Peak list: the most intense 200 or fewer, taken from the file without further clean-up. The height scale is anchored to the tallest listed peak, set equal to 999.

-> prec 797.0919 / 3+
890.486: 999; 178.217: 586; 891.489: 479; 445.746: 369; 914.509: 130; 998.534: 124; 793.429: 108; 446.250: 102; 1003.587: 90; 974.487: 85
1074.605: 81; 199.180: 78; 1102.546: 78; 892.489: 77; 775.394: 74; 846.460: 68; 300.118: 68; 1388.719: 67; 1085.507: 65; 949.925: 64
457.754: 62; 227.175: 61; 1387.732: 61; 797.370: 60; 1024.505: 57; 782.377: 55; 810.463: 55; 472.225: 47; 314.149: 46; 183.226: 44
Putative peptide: IIGLDQVAGMSETALPGAFK(+114.04)TR
Confidence: probable
Error: +2.8 ppm
Explained intensity: 57%
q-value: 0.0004
Protein: Myosin-9 (MYH9, P35579)
Residues: 618-639
Organism: Homo sapiens
Observed mass: 2388.254 Da
Peak identities: 890.486 [y7], 891.489 [y7 M+1], 445.746 [y7 2+], 998.534 [b10], 793.429 [y6], 446.250 [y7 2+ M+1], 1074.605 [y9], 199.180 [a2], 892.489 [y7 M+2], 227.175 [b2]

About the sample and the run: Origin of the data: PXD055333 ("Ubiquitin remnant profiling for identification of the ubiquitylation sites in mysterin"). Origin (species): Homo sapiens. The sample: strain: HEK293T; material: cells; genotype: mysterin RING finger mutant (H4014N) overexpression; extract: K-ε-GG ubiquitin remnant peptide enrichment. The sample was digested using trypsin. Instrument and fragmentation method: Orbitrap Fusion Lumos, HCD.